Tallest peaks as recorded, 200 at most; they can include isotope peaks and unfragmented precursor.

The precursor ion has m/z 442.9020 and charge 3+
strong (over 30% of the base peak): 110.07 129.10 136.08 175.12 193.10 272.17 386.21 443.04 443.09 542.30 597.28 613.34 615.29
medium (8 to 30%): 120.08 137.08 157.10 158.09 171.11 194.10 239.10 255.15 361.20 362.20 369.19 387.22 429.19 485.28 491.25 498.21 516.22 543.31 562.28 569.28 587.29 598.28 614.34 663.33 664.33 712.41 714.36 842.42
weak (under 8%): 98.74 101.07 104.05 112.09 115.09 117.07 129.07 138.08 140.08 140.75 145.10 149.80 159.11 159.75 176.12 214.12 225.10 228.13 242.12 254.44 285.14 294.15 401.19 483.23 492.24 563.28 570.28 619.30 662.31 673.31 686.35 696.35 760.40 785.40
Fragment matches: y1 (175.12), y2 (272.17), y3 (386.21), y4 (485.28), y5 (542.30), y6 (613.34), y7 (712.41), b4 (429.19), b5 (516.22), b6 (615.29), b7 (714.36), b8 (785.40), b9 (842.42), y1-NH3 (158.09), y2-NH3 (255.15), y3-NH3 (369.19), b5-H2O (498.21), b6-H2O (597.28), b7-H2O (696.35), a2 (117.07), a4 (401.19), a6 (587.29), internal-AG-CO (101.07), internal-AG (129.07), internal-GV-CO (129.10), internal-GV (157.10), internal-VA (171.11), internal-VN (214.12), internal-HS (225.10), internal-VAG (228.13), immonium H (110.07), immonium R-NH3 (112.09), immonium F (120.08), y1 iso1 (176.12), y3 iso1 (387.22), y5 iso1 (543.31), b6-H2O iso1 (598.28), y6 iso1 (614.34)
Candidate: GSFHSVVAGVNPR (confidence 0.99)
Elemental formula: C58H91N19O17
Precursor mass error: +0.1 ppm
Explained intensity: 65%
Bonds covered: 9 of 12
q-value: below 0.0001
Protein: Uncharacterized protein (LtaPh_2702300, A0A640KIW7)
Order not fixed by the main ion series: G1-H4

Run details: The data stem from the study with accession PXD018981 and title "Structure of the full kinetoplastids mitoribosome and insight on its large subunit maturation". The study's record names Leishmania tarentolae and Trypanosoma cruzi cruzi. The sample was digested using trypsin. MS instrument: Q Exactive.